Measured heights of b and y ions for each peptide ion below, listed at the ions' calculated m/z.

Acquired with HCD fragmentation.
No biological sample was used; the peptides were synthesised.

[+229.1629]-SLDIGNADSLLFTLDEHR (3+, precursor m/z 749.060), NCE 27
```
  917.4476 <100%> y7
  770.3792 <60%> y6
  1030.5316 <45%> y8
  556.2474 <28%> y4
  669.3315 <27%> y5
  658.3973 <26%> b4
  1102.5577 <24%> b9
  545.3132 <21%> b3
  1215.6418 <20%> b10
  829.4617 <19%> b6
  459.2274 <18%> y7^2+
  515.7695 <17%> y8^2+
  715.4188 <15%> b5
  1015.5258 <13%> b8
  312.1779 <12%> y2
  441.2205 <11%> y3
  900.4988 <10%> b7
  175.1190 <9%> y1
  1328.7260 <9%> b11
  615.8275 <8%> y10^2+
  385.6932 <6%> y6^2+
  572.3115 <6%> y9^2+
  1143.6157 <6%> y9
  708.8595 <5%> y12^2+
  1230.6477 <5%> y10
  1345.6747 <5%> y11
  430.2863 <3%> b2
  673.3409 <3%> y11^2+
  765.8810 <2%> y13^2+
  850.9338 <2%> y15^2+
```

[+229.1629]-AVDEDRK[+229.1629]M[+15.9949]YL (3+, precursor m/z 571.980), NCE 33
```
  515.3027 <100%> b3
  535.7969 <80%> y6^2+
  600.3182 <80%> y7^2+
  478.2834 <40%> y5^2+
  644.3453 <40%> b4
```

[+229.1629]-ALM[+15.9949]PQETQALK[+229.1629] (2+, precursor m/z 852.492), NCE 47
```
  301.2073 <100%> b1
  414.2914 <62%> b2
  376.2757 <35%> y1
  489.3598 <16%> y2
  560.3969 <13%> y3
  688.4555 <6%> y4
  561.3268 <5%> b3
  789.5032 <5%> y5
  918.5458 <2%> y6
  1143.6571 <2%> y8
```

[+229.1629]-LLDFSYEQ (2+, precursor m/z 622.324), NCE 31
```
  805.4657 <100%> b5
  147.0764 <56%> y1
  1097.5717 <56%> b7
  968.5291 <50%> b6
  571.3653 <48%> b3
  718.4337 <36%> b4
  456.3383 <11%> b2
  343.2543 <9%> b1
  276.1190 <7%> y2
```

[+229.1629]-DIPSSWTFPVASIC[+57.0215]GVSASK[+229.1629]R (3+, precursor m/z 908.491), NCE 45
```
  345.1971 <100%> b1
  458.2812 <47%> b2
  729.3980 <21%> b5
  175.1190 <19%> y1
  642.3660 <12%> b4
  1093.5985 <6%> y8
  933.5679 <5%> y7
  1016.5250 <5%> b7
  777.4780 <4%> y5
  915.4774 <4%> b6
  1293.7146 <4%> y10
  1364.7517 <4%> y11
  1560.8729 <4%> y13
  532.3768 <3%> y2
  555.3340 <3%> b3
  1163.5934 <3%> b8
  682.8795 <2%> y11^2+
  690.4460 <2%> y4
  1206.6826 <2%> y9
```

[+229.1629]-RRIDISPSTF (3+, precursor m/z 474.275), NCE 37
```
  385.7454 <100%> b4^2+
  166.0863 <65%> y1
  485.8034 <32%> b6^2+
  577.8458 <24%> b8^2+
  267.1339 <13%> y2
  442.2874 <8%> b5^2+
  534.3298 <8%> b7^2+
  271.6898 <3%> b2^2+
  628.3696 <3%> b9^2+
  328.2319 <2%> b3^2+
  770.4835 <2%> b4
  542.3724 <1%> b2
```

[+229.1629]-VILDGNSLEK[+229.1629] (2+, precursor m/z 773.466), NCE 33
```
  329.2386 <100%> b1
  670.4337 <80%> b4
  876.4988 <68%> y6
  442.3227 <62%> b2
  376.2757 <54%> y1
  555.4067 <28%> b3
  1217.6938 <25%> y9
  505.3183 <24%> y2
  1104.6099 <23%> y8
  991.5258 <22%> y7
  705.4344 <15%> y4
  618.4024 <12%> y3
  1170.6567 <11%> b9
  841.4981 <10%> b6
  928.5301 <9%> b7
  727.4551 <7%> b5
  819.4774 <7%> y5
  1041.6141 <7%> b8
```

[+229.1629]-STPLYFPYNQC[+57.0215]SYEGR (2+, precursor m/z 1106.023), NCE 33
```
  418.2499 <100%> b2
  791.4501 <59%> b5
  1273.5266 <52%> y10
  317.2022 <50%> b1
  938.5185 <44%> b6
  628.3867 <42%> b4
  232.1404 <31%> y2
  1420.5950 <20%> y11
  1793.7952 <10%> y14
  175.1190 <9%> y1
  611.2784 <7%> y5
  1583.6583 <7%> y12
  771.3090 <6%> y6
  1013.4105 <6%> y8
  361.1830 <5%> y3
  524.2463 <4%> y4
  637.2670 <4%> y10^2+
  899.3676 <4%> y7
  1176.4739 <4%> y9
  897.4012 <3%> y14^2+
  1198.6345 <3%> b8
  710.8011 <2%> y11^2+
  1312.6775 <2%> b9
  1440.7361 <2%> b10
  515.3027 <1%> b3
  947.9250 <1%> y15^2+
  1035.5713 <1%> b7
  1696.7424 <1%> y13
```